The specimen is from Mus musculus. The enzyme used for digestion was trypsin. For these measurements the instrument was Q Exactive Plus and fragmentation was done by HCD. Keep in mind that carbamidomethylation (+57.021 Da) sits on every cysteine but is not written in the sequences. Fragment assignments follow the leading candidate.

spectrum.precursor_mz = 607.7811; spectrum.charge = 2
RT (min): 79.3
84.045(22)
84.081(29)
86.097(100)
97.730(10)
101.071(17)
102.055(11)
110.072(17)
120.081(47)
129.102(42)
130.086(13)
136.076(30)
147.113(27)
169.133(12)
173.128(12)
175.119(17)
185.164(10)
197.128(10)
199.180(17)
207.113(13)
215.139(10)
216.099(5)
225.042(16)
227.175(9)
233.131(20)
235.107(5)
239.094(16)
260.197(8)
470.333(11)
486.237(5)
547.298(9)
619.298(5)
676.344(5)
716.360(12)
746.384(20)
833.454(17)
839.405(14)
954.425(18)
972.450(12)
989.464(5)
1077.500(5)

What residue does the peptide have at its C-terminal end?
Arginine, symbol R.

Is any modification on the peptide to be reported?
Yes. What should be reported: oxidation on M1.

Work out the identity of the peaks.
imm. E-H2O 84.045; imm. L/I 86.097; imm. Q 101.071; imm. E 102.055; imm. Y 136.076; y1 175.119; b2-CH4SO 197.128; a2 233.131; y4 547.298; y5 676.344; y6 839.405; y7 954.425

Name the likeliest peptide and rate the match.
M(ox)LDYEMLQR
ID confidence: very high
Other possibilities: none in contention

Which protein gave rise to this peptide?
CAP-Gly domain-containing linker protein 2 (Clip2, Q9Z0H8), residues 764 to 772 (other genes whose proteins hold it: 1).

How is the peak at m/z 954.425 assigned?
m/z 954.425, ion y7, the last 7 residues (DYEMLQR), charge 1+.

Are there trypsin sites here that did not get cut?
The peptide contains none.